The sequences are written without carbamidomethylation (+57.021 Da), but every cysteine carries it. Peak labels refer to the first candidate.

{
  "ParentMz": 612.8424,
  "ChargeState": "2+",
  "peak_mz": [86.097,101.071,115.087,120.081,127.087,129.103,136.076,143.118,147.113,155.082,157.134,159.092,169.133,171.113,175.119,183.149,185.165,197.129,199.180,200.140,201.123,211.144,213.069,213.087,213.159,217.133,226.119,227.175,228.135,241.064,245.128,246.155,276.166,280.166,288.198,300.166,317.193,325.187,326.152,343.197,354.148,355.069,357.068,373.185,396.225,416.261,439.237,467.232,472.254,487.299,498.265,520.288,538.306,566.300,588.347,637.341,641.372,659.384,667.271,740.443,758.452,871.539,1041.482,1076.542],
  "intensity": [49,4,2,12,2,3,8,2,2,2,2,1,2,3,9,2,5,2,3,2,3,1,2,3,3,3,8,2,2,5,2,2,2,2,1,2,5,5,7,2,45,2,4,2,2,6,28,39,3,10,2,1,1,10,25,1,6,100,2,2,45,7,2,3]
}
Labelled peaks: {"86.097": "imm. L/I", "136.076": "imm. Y", "175.119": "y1", "326.152": "a3", "354.148": "b3", "467.232": "b4", "758.452": "y6", "871.539": "y7"}
Proposed sequence: THDLPIPLYR
P(correct): 60%
Other contenders: none in contention

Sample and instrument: The sample derives from Sordaria macrospora. Digestion: trypsin. Acquisition instrument: Q Exactive HF. Where isotope peaks gave a fragment's charge, it was converted to its singly charged m/z.